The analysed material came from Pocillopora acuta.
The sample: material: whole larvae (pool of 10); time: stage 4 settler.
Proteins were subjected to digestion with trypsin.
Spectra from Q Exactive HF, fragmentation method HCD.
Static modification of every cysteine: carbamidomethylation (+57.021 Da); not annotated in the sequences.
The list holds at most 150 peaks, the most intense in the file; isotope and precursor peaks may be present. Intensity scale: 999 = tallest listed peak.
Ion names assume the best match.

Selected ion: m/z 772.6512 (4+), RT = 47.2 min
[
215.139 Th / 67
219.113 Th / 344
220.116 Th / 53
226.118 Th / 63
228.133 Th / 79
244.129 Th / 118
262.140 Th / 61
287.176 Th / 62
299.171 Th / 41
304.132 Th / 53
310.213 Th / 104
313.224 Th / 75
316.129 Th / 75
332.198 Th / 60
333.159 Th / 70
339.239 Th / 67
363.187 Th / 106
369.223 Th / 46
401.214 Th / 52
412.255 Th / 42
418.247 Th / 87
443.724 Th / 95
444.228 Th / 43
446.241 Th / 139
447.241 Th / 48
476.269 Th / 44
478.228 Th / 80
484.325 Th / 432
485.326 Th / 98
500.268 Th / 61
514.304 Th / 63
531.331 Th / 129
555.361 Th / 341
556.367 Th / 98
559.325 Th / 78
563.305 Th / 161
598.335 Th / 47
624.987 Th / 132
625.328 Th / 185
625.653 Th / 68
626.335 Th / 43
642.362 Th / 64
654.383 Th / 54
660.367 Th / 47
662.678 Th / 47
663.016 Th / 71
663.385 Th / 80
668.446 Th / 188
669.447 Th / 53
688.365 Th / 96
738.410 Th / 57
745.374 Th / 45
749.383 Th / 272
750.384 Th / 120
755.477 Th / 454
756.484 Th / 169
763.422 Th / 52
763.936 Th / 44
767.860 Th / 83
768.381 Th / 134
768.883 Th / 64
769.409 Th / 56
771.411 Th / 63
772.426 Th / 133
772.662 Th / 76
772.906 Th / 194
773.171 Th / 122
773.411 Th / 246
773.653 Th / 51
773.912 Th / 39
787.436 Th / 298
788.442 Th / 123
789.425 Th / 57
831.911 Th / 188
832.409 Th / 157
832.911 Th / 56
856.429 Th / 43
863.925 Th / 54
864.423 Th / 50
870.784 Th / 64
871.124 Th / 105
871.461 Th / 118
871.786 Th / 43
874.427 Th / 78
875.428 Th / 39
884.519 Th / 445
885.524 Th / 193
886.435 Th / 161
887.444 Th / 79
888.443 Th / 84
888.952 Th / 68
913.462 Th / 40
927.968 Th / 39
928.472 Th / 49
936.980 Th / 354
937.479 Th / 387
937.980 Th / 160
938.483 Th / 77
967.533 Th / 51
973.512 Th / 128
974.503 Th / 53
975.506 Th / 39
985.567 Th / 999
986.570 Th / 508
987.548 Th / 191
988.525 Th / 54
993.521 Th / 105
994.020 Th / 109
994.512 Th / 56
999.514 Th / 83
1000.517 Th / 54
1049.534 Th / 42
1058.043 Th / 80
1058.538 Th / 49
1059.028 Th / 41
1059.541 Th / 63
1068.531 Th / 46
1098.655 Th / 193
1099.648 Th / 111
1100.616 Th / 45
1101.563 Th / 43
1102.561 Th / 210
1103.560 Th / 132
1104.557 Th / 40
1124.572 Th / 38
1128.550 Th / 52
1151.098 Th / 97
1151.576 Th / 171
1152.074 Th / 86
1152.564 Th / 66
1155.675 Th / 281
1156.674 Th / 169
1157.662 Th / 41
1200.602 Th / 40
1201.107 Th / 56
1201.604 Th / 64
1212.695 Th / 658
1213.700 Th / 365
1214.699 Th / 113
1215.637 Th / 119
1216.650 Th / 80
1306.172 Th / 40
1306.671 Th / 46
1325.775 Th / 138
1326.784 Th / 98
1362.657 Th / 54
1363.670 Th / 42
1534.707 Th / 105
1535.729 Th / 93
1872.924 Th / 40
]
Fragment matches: 262.14: y2 +DK, 363.19: y3 +T, 476.27: y4 +I, 563.31: y5 +S, 749.38: y6 +W, 886.44: y7 +H, 443.72: y7++, 999.51: y8 +L, 500.27: y8++, 1128.55: y9 +E, 1362.66: y11 +SF, 1534.71: y13 +GD, 767.86: y13++, 831.91: y14++ +K, 888.44: y15++ +L, 1872.92: y16 +P, 936.98: y16++, 624.99: y16+++, 993.52: y17++ +L, 662.68: y17+++, 1058.04: y18++ +E, 1151.10: y19++ +W, 1200.60: y20++ +V, 870.78: y22+++ +PL, 244.13: b2 +KD, 478.23: b4 +SF, 688.37: b6 +PL, 787.44: b7 +V, 973.51: b8 +W, 1102.56: b9 +E, 1215.64: b10 +L, 1101.56: b19++, 927.97: y16-H2O++, 928.47: y16-NH3++, 1049.53: y18-NH3++, 226.12: b2-H2O, 769.41: b7-H2O, 768.38: p-NH3++++, 310.21: internal-PLV, 339.24: internal-PLK, 625.33: internal-PLVWE, 444.23: y7++ isotope, 626.34: internal-PLVWE isotope, 663.02: y17+++ isotope, 750.38: y6 isotope, 788.44: b7 isotope, 832.41: y14++ isotope, 832.91: y14++ 2nd isotope, 871.12: y22+++ isotope, 871.46: y22+++ 2nd isotope, 887.44: y7 isotope, 888.95: y15++ isotope, 937.48: y16++ isotope, 937.98: y16++ 2nd isotope, 938.48: y16++ 3rd isotope, 994.02: y17++ isotope, 1000.52: y8 isotope, 1058.54: y18++ isotope, 1103.56: b9 isotope, 1104.56: b9 2nd isotope, 1201.11: y20++ isotope, 1201.60: y20++ 2nd isotope, 1216.65: b10 isotope, 1363.67: y11 isotope
Peptide call: KDSFPLVWELPLKGDSFELHWSITDK, confident, 99%
Mods: none; Molecular formula: C146H215N33O41; Error: +0.1 ppm; Cleavages seen: 19 of 25; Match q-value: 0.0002; Protein: Choloylglycine hydrolase/NAAA C-terminal domain-containing protein (PMEA_00025239, A0AAU9XLN9); Precursor neutral mass: 3086.576 Da; Stretches of unproven order: K1-D2, S3-F4, P5-L6, G14-D15, S16-F17, D25-K26
Probable second peptide in the scan: FALGGLTESLAPVLR, 2+, precursor 772.45. Ions: 219.11: b2, 332.20: b3, 446.24: b5, 484.33: y4, 555.36: y5, 559.33: b6, 660.37: b7, 668.45: y6, 755.48: y7, 884.52: y8, 985.57: y9, 1098.66: y10, 1155.68: y11, 1212.70: y12, 1325.78: y13